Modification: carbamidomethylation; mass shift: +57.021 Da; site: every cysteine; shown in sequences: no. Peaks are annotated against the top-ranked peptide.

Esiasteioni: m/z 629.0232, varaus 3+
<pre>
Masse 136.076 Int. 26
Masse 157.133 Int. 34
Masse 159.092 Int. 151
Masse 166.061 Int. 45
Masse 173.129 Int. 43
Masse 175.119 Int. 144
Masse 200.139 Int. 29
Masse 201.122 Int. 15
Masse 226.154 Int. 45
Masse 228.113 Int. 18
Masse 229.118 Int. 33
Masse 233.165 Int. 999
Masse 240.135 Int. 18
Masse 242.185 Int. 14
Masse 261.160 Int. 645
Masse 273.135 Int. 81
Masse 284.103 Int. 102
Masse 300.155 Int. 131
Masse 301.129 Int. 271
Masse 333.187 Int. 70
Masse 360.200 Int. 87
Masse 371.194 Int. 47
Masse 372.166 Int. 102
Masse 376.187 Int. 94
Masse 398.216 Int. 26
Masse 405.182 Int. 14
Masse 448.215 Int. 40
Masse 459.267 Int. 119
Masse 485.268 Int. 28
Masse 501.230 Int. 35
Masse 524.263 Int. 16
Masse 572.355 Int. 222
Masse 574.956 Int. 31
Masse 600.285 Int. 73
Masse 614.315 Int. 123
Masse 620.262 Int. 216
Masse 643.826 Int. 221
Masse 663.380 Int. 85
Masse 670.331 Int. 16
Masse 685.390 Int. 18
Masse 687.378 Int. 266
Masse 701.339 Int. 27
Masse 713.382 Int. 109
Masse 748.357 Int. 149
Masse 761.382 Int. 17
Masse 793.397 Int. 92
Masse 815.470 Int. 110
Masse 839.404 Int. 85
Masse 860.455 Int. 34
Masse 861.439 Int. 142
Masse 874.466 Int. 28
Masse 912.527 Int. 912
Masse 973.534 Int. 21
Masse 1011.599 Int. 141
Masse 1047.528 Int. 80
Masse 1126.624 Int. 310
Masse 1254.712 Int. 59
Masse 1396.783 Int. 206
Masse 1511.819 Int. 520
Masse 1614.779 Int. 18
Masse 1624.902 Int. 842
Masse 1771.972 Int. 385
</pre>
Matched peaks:
m/z 175.12: y1 +R
m/z 360.20: y3 +GQ
m/z 459.27: y4 +V
m/z 572.36: y5 +I
m/z 687.38: y6 +D
m/z 815.47: y7 +K
m/z 912.53: y8 +P
m/z 1011.60: y9 +V
m/z 1126.62: y10 +D
m/z 1254.71: y11 +K
m/z 663.38: y12^2 +A
m/z 1396.78: y13 +A
m/z 1511.82: y14 +D
m/z 1624.90: y15 +L
m/z 1771.97: y16 +F
m/z 261.16: b2 +IF
m/z 874.47: b8
m/z 973.53: b9 +V
m/z 233.17: a2
m/z 200.14: internal AK
m/z 201.12: internal LD-28
m/z 226.15: internal PK
m/z 229.12: internal LD
m/z 300.16: internal LDA
m/z 371.19: internal LDAA
m/z 376.19: internal FLD
Candidate sequences:
- IFLDAAKDVPKDIVGQR (prob. 0.99)
Modifications: none; Mass error: +0.5 ppm; Intensity explained: 72%; Bond coverage: 15 of 16; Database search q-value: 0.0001; Source protein: Putative FAD-dependent, fixCX-like electron-transfer flavoprotein (fixC, A0A060HIH7); Order not fixed by the main ion series: G15-Q16

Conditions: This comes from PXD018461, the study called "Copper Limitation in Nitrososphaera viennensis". The sample was obtained from Nitrososphaera viennensis EN76. Experimental condition: strain: EN76; material: cells; treatment: copper limitation (TETA chelator); time: 13 days; extract: TRIzol protein extract. The proteins had been digested by trypsin. Acquisition instrument: Q Exactive Plus. Note that fragments of known charge are reported as if singly charged.